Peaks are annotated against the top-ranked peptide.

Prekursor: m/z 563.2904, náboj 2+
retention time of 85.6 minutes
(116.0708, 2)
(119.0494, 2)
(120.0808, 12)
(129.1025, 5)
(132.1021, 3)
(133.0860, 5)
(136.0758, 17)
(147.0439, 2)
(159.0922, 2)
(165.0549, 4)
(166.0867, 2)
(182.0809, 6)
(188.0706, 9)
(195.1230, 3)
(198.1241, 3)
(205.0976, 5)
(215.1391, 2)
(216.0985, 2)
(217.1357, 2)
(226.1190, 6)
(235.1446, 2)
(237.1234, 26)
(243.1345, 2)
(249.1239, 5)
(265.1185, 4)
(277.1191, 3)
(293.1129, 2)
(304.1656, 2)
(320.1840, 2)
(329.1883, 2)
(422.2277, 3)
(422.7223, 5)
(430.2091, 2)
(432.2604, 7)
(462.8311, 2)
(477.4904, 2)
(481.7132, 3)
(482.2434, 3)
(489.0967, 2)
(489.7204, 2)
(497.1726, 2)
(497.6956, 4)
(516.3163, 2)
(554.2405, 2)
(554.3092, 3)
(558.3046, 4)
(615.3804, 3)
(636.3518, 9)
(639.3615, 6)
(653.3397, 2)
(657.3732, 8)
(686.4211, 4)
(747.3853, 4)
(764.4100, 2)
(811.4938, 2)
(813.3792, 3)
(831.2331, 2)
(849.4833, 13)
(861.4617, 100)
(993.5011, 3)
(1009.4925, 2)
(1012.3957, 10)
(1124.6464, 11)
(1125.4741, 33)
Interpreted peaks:
120.08 → Imm-F
136.08 → Imm-Y
159.09 → Imm-W
198.12 → int(PQ-CO)
205.10 → y1+
226.12 → int(PQ)
237.12 → a2+
265.12 → b2+
304.17 → y2+
422.72 → y7-NH3++
430.21 → int(PQGF)
432.26 → y3+
558.30 → int(PQGFK)
636.35 → y5+
657.37 → int(PQGFKV)
747.39 → y6-NH3+
764.41 → y6+
861.46 → y7+
First choice: TYPQGFKVW
ID confidence: 0.99
Modifications: none | Chemical formula: C56H76N12O13 | Calculated monoisotopic mass: 1124.5655 Da | Share of listed intensity explained: 54% | Cleavages seen: 6 of 8 | From protein: Cytochrome P450 4F2 (CYP4F2, P78329) | Organism: Homo sapiens | Stretches of unproven order: T1-Y2, G5-F6

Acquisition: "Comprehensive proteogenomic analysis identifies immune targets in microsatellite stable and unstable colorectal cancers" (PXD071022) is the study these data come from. Species of origin: Homo sapiens. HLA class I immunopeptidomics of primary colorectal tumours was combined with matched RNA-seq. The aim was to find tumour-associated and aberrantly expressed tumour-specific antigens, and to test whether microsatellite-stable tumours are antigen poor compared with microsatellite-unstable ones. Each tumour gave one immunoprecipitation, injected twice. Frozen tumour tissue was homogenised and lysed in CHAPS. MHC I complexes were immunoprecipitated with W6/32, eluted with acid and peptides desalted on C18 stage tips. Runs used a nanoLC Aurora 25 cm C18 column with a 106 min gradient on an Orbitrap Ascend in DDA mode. Sample details: material: primary tumor tissue (large intestine); clinical group: colorectal adenocarcinoma; extract: HLA class I peptides (W6/32 immunoprecipitation). Digestion enzyme: none used. The peptides were measured on Orbitrap Ascend.